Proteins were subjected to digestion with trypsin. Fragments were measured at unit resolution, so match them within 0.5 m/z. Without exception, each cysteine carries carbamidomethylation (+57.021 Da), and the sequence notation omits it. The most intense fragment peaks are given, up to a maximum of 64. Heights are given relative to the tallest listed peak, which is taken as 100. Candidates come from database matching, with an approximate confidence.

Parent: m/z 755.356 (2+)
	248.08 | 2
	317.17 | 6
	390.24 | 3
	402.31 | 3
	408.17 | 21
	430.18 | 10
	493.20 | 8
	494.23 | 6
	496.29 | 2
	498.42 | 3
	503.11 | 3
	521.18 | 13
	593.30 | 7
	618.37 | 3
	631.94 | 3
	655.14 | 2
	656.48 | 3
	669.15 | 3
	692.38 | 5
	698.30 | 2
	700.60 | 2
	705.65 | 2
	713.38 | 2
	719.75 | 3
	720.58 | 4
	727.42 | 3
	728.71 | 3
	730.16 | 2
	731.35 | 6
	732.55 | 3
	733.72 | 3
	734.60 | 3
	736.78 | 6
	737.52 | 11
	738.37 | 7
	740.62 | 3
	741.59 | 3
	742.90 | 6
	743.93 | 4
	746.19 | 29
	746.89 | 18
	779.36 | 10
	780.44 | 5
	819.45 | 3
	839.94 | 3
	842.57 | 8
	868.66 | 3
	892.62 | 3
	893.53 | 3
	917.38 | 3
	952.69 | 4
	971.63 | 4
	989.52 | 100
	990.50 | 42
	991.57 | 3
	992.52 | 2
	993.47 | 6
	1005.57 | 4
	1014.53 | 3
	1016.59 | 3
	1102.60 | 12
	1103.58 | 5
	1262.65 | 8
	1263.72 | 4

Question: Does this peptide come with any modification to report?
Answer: Nope.

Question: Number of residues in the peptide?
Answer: It has 13 residues.

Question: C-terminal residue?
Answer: K (lysine).

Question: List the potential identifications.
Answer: CSCLPISVVDTMK
Assignment confidence: near certain

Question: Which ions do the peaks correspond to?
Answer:
- 494.23: y4
- 593.30: y5
- 692.38: y6
- 779.36: y7
- 892.62: y8
- 989.52: y9
- 1102.60: y10
- 1262.65: y11
- 631.94: y11^2
- 248.08: b2
- 408.17: b3
- 521.18: b4
- 618.37: b5
- 731.35: b6
- 917.38: b8
- 1016.59: b9
- 503.11: b4-H2O
- 713.38: b6-H2O
- 493.20: a4
- 746.19: precursor-H2O^2
- 732.55: b6+i
- 780.44: y7+i
- 990.50: y9+i
- 1263.72: y11+i

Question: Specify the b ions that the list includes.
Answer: b2, b3, b4, b5, b6, b8 and b9.

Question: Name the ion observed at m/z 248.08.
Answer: The annotation at m/z 248.08 is b2, which stands for the first 2 residues (CS), charge 1+.

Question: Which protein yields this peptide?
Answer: Monocarboxylate transporter 9 (CGI_10018850, K1R2K5), residues 374 to 386 (other genes whose proteins hold it: 1).

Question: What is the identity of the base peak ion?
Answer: The ion y9 gives the peak at m/z 989.52; it corresponds to the last 9 residues (PISVVDTMK), charge 1+.